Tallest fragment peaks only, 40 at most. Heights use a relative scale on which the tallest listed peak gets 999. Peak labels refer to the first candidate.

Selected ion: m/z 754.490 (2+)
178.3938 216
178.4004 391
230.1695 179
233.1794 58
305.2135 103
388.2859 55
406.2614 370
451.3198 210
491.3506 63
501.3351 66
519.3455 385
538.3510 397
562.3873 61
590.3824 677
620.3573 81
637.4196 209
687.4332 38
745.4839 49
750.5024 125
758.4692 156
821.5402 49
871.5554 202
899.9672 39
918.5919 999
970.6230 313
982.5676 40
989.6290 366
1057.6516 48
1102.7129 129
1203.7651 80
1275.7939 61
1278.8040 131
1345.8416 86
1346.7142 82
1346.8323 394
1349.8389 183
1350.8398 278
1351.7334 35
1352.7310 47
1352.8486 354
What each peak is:
- y1 +K(tmtpro), 451.32
- y2 +S, 538.35
- y3 +V, 637.42
- y4 +L, 750.50
- y5 +A, 821.54
- y6 +P, 918.59
- y7 +A, 989.63
- y8 +I, 1102.71
- b1 +(tmtpro)-T, 406.26
- b2 +I, 519.35
- b3 +A, 590.38
- b4 +P, 687.43
- b5 +A, 758.47
- b6 +L, 871.56
- b7 +V, 970.62
- b8 +S, 1057.65
- b2-H2O, 501.34
- a2, 491.35
- a3, 562.39
- p-H2O²⁺, 745.48
- tag ion, 305.21
Top hit: (tmtpro)-TIAPALVSK(tmtpro) - near certain, 99%
Formula: C57[13C]14H124N12[15N]4O18
Explained intensity: 64%
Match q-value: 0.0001
Taxon: Homo sapiens
Neutral mass: 1506.965 Da
Residues the ladder does not order: none

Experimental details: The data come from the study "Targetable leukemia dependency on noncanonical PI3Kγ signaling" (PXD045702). Sample source (organism): Homo sapiens. The study examines the dependency of acute leukemia cells on noncanonical PI3Kγ signaling, including PAK1 as a substrate, and the effects of the PI3Kγ inhibitor eganelisib. These runs are two injections of one TMTpro-18plex multiplexed phosphopeptide-enriched sample, so the conditions are mixed within each run. Experimental condition: extract: phosphopeptide enrichment (Fe-NTA). Proteins were digested with trypsin. Instrument used: Orbitrap Fusion Lumos. Fragmentation used: HCD.